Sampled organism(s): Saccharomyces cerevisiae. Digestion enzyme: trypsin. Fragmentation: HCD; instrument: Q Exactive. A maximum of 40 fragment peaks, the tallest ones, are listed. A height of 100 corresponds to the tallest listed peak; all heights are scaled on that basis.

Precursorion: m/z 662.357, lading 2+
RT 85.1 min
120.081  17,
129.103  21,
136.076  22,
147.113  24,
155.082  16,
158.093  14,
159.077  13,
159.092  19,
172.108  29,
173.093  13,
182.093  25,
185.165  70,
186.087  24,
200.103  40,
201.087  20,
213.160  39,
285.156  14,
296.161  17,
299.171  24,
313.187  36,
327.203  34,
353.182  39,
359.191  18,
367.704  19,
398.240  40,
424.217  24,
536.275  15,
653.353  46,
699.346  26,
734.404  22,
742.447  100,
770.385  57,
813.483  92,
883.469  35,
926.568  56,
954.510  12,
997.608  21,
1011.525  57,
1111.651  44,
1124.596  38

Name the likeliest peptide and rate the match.
QAIGAIAYNQFK
Confidence: 0.99
Close rivals: none found

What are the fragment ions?
| m/z | ion |
|---|---|
| 120.08 | F immonium |
| 129.10 | y1-H2O |
| 136.08 | Y immonium |
| 147.11 | y1 |
| 172.11 | a2 |
| 182.09 | b2-H2O |
| 200.10 | b2 |
| 296.16 | b3-NH3 |
| 313.19 | b3 |
| 353.18 | b4-NH3 |
| 424.22 | b5-NH3 |
| 653.35 | precursor-H2O^2 |
| 699.35 | y5 |
| 770.39 | y6 |
| 883.47 | y7 |
| 954.51 | y8 |
| 1011.53 | y9 |